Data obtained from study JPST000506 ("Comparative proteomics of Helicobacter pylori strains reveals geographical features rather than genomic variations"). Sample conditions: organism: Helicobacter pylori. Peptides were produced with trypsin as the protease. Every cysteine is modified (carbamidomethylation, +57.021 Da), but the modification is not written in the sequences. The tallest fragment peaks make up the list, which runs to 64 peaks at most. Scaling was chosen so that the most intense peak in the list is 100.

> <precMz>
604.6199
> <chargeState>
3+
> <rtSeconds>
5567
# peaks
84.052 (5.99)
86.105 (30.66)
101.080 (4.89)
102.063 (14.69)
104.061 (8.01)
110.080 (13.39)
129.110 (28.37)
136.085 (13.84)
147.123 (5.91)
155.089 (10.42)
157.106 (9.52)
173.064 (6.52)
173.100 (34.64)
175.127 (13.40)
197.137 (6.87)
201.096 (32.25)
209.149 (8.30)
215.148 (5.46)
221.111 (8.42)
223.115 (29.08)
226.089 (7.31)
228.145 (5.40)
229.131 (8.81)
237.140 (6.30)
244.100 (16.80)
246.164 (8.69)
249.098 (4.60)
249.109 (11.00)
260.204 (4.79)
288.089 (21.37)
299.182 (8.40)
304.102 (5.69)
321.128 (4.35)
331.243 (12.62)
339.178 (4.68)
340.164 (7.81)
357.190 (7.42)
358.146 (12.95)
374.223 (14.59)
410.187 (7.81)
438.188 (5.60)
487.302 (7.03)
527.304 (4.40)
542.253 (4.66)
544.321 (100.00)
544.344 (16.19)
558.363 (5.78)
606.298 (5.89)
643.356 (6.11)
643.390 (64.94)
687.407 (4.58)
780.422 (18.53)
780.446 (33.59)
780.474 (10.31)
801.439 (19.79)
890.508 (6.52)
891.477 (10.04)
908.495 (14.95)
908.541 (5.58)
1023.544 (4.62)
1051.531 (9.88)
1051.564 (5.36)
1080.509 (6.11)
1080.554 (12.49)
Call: AEIDGDMGDQHVGLQAR (prob. 0.99)
Modified residues: none
Precursor mass error: +6.1 ppm
Intensity explained: 33%
Bond coverage: 8 of 16
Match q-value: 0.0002
Species: Helicobacter pylori
Explained peaks:
- 544.32: y(5)
- 643.39: y(6)
- 780.45: y(7)
- 908.50: y(8)
- 1080.55: y(10)
- 891.48: y(8)-NH3
- 229.13: y(2)-NH3
- 357.19: y(3)-NH3
- 487.30: y(4)
- 606.30: y(11)²⁺
- 228.15: y(2)-H2O
- 1023.54: y(9)
- 527.30: y(5)-NH3